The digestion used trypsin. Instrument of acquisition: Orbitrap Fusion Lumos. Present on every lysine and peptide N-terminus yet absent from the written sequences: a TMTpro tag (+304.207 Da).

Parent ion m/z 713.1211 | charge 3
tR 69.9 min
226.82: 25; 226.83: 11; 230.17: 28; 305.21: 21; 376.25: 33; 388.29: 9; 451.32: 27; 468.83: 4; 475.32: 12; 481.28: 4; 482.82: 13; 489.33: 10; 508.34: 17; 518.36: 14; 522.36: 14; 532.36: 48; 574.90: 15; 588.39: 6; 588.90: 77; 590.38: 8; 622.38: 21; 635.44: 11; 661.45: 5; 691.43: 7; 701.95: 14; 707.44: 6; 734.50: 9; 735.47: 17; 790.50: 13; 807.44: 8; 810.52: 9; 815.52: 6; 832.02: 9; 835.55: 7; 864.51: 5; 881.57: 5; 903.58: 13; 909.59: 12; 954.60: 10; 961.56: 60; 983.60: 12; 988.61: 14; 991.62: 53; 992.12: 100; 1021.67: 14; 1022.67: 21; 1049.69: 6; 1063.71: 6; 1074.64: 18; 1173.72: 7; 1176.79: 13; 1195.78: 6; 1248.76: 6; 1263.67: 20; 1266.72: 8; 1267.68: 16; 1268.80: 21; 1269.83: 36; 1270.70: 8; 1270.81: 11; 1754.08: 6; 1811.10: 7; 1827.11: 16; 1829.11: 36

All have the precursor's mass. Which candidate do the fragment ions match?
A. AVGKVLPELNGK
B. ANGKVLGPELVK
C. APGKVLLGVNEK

Candidate A. Ion matches (b and y): 19 for A, 3 for B and 3 for C.

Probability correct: 99%
Ion assignments: b6++ = 588.90; y6+ = 961.56; b5++ = 532.36; b1+ = 376.25; y1+ = 451.32; y3+ = 622.38; intact tag = 305.21; y7+ = 1074.64; y2+ = 508.34; y4+ = 735.47; b8++ = 701.95; b4++ = 482.82; b6+ = 1176.79; b2+ = 475.32; y10++ = 832.02; y8+ = 1173.72; precursor-NH3+++ = 707.44; b5+ = 1063.71; b10++ = 815.52; y5+ = 864.51; y6++ = 481.28